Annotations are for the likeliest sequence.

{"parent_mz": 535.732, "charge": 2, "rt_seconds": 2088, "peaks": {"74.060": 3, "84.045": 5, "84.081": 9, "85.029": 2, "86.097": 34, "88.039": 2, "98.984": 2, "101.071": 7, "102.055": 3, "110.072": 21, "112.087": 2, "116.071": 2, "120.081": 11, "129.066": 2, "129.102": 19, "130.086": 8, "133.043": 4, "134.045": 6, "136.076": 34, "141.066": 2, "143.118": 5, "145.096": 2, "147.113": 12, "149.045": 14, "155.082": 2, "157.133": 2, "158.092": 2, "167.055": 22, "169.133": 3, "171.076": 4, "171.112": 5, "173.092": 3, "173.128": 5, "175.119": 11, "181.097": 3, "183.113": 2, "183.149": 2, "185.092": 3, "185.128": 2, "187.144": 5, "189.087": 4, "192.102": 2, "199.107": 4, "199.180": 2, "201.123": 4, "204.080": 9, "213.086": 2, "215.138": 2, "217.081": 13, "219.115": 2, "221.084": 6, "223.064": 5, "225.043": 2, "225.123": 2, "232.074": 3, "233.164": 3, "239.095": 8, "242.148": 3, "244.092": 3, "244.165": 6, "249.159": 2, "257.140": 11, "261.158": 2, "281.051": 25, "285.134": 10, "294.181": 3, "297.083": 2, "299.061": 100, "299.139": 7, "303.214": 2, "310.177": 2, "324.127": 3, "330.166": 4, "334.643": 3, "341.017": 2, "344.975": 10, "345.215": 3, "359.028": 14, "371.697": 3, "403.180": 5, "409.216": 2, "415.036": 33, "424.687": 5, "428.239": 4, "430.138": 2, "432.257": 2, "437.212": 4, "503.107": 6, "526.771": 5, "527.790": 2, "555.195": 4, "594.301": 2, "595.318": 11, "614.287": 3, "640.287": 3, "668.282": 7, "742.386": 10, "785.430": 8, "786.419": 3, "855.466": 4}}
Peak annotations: 134.045 -> y1, 403.180 -> y4, 232.074 -> b2, 555.195 -> b5, 668.282 -> b6, 334.643 -> b6^2, 424.687 -> b8-H2O^2, 133.043 -> a1, 204.080 -> a2, 640.287 -> a6, 74.060 -> imm. T, 86.097 -> imm. L/I, 88.039 -> imm. D, 110.072 -> imm. H
Best hit: C[Carbamidomethyl]AADHLPTAD [80%]

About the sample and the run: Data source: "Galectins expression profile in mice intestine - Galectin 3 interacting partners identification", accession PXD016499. Material from Mus musculus was analysed. The sample: strain: C57BL/6; material: jejunum enterocytes. The peptides result from digestion with trypsin. Fragmentation mode: HCD.